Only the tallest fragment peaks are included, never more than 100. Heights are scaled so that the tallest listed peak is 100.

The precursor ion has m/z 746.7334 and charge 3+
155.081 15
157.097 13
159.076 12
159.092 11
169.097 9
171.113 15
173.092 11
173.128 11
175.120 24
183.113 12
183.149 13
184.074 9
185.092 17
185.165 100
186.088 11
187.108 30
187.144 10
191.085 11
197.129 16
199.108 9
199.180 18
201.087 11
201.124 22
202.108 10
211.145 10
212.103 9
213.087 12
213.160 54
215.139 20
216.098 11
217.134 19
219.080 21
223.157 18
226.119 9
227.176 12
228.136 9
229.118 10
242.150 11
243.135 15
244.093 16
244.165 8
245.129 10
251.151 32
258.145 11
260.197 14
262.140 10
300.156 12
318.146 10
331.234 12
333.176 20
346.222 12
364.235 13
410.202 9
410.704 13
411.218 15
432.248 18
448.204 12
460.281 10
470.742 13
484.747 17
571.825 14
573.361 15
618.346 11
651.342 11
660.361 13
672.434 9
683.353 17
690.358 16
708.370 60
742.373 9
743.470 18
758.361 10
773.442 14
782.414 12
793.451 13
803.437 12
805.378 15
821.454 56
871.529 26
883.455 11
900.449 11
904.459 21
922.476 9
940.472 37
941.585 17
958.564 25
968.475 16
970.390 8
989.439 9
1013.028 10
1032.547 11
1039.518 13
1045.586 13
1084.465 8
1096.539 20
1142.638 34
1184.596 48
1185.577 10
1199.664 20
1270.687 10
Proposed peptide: HLIGTEGIM(ox)AGPSSGAAVLEAIK, near certain, 99%
Mods: oxidation on M9
Elemental formula: C97H164N26O32S
Calculated mass: 2237.1726 Da
Explained intensity: 35%
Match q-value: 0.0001
Protein: Cystathionine beta-synthase cbs-1 (cbs-1, G5EFH8)
Protein positions: 262-284
Neutral mass: 2237.178 Da
What each peak is:
* 708.370 = b7
* 821.454 = b8
* 1142.638 = y12
* 251.151 = b2
* 871.529 = y9
* 958.564 = y10
* 1199.664 = y13
* 1096.539 = b11
* 223.157 = a2
* 743.470 = y7
* 484.747 = b9²⁺
* 690.358 = b7-H2O
* 968.475 = b9
* 573.361 = y5
* 571.825 = y12²⁺
* 260.197 = y2
* 364.235 = b3
* 1039.518 = b10
* 1045.586 = y11
* 331.234 = y3
* 346.222 = b3-H2O
* 803.437 = b8-H2O
* 300.156 = int EGI
* 216.098 = int SGA
* 900.449 = y19-H2O²⁺
* 651.342 = b6
* 1032.547 = b11-CH4SO
* 242.150 = int AAV
* 1270.687 = y14
* 318.146 = int GIM(ox)
* 460.281 = y4
* 226.119 = int AGP
* 672.434 = y6

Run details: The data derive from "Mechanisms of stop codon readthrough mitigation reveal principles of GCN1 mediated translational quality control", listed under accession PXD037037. The study covers Caenorhabditis elegans and Homo sapiens. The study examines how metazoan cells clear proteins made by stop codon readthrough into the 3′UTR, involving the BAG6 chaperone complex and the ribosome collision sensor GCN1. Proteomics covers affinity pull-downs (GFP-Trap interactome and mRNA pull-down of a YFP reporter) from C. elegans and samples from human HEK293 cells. Digested with trypsin. MS2 spectra: HCD, acquired on Q Exactive HF.